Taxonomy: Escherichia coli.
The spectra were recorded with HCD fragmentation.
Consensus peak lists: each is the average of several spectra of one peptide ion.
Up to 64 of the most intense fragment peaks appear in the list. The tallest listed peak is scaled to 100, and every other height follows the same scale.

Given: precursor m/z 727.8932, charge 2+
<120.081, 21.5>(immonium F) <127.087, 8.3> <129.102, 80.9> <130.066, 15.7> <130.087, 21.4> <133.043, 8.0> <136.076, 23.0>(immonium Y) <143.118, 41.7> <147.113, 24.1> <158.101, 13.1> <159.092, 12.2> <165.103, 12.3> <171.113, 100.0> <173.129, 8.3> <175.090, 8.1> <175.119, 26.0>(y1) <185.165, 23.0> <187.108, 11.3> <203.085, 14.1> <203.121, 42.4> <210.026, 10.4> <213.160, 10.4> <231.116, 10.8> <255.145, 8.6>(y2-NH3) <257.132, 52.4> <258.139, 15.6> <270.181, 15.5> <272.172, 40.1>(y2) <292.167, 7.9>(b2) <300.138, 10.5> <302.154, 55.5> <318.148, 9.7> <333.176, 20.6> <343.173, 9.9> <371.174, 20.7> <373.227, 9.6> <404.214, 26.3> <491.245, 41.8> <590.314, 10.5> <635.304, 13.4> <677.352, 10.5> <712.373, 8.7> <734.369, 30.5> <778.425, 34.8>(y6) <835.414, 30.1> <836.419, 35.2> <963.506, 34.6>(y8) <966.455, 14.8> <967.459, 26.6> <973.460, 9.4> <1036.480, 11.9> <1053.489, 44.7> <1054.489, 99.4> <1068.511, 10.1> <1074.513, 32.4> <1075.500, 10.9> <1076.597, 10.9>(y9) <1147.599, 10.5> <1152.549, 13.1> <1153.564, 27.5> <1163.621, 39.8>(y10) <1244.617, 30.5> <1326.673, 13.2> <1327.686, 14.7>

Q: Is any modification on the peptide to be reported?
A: No modification to report.

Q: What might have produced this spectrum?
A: KYSIGQPFVYPR [secure]

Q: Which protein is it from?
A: Citrate synthase (gltA, P0ABH7), residues 178 to 189.

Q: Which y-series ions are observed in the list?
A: y1, y2, y6, y8, y9 and y10.

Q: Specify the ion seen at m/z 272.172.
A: m/z 272.172 is labelled y2, which refers to the last 2 residues (PR), charge 1+.